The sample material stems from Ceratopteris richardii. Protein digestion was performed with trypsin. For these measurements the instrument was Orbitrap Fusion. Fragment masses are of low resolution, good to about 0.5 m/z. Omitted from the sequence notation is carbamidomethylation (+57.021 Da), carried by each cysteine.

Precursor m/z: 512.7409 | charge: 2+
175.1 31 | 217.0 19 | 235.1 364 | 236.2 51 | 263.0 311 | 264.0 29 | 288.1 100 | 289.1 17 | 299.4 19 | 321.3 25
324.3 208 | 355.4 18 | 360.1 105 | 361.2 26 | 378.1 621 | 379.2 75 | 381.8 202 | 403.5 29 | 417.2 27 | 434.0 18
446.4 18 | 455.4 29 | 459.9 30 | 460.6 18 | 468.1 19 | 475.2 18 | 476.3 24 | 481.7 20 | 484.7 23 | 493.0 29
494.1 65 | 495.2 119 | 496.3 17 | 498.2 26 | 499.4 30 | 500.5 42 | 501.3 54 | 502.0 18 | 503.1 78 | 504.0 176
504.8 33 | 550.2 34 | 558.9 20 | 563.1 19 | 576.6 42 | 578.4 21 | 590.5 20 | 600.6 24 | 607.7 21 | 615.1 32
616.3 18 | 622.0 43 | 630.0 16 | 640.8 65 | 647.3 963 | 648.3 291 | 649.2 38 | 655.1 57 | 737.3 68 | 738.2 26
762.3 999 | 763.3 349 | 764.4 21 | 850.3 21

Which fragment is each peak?
762.3 -> y_6; 647.3 -> y_5; 378.1 -> b_3; 235.1 -> a_2; 763.3 -> y_6 M+1; 263.0 -> b_2; 648.3 -> y_5 M+1; 324.3 -> y_5²⁺; 381.8 -> y_6²⁺; 504.0 -> precursor-H2O²⁺; 360.1 -> b_3-H2O; 288.1 -> y_2; 379.2 -> b_3 M+1; 737.3 -> b_6; 550.2 -> y_4; 175.1 -> y_1; 361.2 -> b_3-H2O M+1; 738.2 -> b_6 M+1; 850.3 -> b_7; 475.2 -> b_4

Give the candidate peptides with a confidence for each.
DFDPFDLR - very strong, 99%

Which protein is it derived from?
Dual specificity protein phosphatase 4 (KP509_28G036700, A0A8T2RDT7), residues 194 to 201.

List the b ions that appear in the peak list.
b2, b3, b4, b6 and b7.

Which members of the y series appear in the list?
y1, y2, y4, y5 and y6.

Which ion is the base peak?
It is y_6 at m/z 762.3: the last 6 residues (DPFDLR), charge 1+.